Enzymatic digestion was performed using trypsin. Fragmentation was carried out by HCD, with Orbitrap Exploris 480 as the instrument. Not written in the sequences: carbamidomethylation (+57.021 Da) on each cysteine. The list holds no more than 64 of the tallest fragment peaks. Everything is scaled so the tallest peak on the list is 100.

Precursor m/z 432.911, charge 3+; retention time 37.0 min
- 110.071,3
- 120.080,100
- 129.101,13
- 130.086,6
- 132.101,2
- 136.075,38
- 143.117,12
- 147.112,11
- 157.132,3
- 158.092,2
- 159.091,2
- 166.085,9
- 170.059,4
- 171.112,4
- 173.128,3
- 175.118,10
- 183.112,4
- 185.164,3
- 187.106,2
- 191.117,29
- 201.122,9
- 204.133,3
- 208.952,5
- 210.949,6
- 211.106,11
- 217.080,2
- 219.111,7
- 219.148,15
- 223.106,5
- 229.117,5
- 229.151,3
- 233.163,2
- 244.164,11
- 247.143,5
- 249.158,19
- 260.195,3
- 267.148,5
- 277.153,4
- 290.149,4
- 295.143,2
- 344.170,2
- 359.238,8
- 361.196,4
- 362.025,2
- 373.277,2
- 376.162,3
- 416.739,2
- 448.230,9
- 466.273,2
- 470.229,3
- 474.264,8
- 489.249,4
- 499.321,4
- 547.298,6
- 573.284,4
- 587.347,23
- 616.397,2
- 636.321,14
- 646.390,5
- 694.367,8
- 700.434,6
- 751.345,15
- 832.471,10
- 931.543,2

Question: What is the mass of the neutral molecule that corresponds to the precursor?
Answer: With 1.00728 as the proton mass, (m/z − 1.00728) × 3 = 1295.711 Da.

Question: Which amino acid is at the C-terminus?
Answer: Lysine, i.e. K.

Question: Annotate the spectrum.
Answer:
immonium F: 120.08
y1-18: 129.10
y1-17: 130.09
y1: 147.11
a2: 191.12
b2: 219.11
y2: 260.20
y3: 373.28
y7^2: 416.74
y8^2: 466.27
y5: 616.40
y7: 832.47
y8: 931.54

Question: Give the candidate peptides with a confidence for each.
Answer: AFFVTDKDLIK
P(correct): 0.99

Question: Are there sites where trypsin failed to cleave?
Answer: 1, located after K7.

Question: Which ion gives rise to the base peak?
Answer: m/z 120.080 represents immonium F, namely the immonium ion of phenylalanine.